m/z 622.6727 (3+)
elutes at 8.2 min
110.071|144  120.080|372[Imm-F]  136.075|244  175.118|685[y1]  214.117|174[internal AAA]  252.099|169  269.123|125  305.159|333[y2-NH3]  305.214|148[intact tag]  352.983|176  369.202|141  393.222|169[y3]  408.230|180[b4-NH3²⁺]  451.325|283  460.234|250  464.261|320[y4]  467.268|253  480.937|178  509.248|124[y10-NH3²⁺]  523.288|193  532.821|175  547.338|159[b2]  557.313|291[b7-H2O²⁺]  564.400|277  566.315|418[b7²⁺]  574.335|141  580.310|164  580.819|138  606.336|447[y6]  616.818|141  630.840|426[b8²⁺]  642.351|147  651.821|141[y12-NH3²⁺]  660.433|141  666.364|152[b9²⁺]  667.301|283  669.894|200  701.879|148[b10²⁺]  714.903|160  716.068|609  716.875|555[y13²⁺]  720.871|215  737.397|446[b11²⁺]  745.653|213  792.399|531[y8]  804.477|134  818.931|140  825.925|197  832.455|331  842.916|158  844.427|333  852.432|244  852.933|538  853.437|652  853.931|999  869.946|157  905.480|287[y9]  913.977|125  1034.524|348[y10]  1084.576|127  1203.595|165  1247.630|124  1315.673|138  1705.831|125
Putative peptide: (+304.21)-ELREELGEAAAAFR (99%)
Chemical formula: C75[13C]7H133N21[15N]2O26; Intensity explained: 41%; Bonds covered: 11 of 13; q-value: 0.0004; From protein: U8 snoRNA-decapping enzyme (NUDT16, Q96DE0); Protein positions: 76-89; Precursor neutral mass: 1864.996 Da; Order not shown by the fragments: R3-E4, A12-F13

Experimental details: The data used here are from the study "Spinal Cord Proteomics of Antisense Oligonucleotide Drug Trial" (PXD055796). In terms of species, the sample is from Homo sapiens. Conditions of this sample: run type: fraction series; material: spinal cord tissue; extract: high-pH reversed-phase peptide fraction; fraction: 57. Digest: trypsin. Mass spectrometer: Orbitrap Astral. Fragmentation method: HCD.